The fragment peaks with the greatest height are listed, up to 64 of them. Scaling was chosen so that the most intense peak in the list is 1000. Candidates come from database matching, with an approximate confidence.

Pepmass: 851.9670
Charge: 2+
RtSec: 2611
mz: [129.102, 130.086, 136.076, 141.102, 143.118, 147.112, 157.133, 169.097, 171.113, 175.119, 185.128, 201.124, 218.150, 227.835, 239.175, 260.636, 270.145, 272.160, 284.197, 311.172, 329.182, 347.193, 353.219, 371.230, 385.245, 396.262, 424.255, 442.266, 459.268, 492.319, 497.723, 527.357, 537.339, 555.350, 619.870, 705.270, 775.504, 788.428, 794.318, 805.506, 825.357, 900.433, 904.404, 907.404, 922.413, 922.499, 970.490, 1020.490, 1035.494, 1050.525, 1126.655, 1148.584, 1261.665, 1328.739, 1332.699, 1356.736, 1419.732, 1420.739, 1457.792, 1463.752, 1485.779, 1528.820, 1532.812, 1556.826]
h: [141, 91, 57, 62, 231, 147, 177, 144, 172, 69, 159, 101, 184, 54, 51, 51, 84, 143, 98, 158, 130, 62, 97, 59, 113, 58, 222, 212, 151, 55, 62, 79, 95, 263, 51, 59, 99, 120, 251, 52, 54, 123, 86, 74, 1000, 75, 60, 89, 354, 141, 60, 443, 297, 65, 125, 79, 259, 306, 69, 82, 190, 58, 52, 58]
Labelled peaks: 147.112 y1; 218.150 y2; 347.193 y3; 825.357 y7; 922.413 y8; 1035.494 y9; 1148.584 y10; 1261.665 y11; 1332.699 y12; 1419.732 y13; 1532.812 y14; 171.113 b2; 284.197 b3; 371.230 b4; 442.266 b5; 555.350 b6; 1126.655 b11; 1356.736 b13; 1485.779 b14; 1556.826 b15; 129.102 y1-H2O; 130.086 y1-NH3; 201.124 y2-NH3; 329.182 y3-H2O; 904.404 y8-H2O; 353.219 b4-H2O; 424.255 b5-H2O; 537.339 b6-H2O; 143.118 a2; 527.357 a6; 1328.739 a13; 1457.792 a14; 1528.820 a15; 157.133 int AL-CO; 185.128 int AL; 272.160 int ISA; 385.245 int IISA; 705.270 int PPE[+21.9819]TEE; 1420.739 y13 iso1
Top hit: GIISALLLPPETEEAK with a sodium ion in place of a proton (+21.982 Da); the site is not settled [90%]
Observed mass: 1701.919 Da

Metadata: Digestion of the proteins employed trypsin. Which instrument? Q Exactive.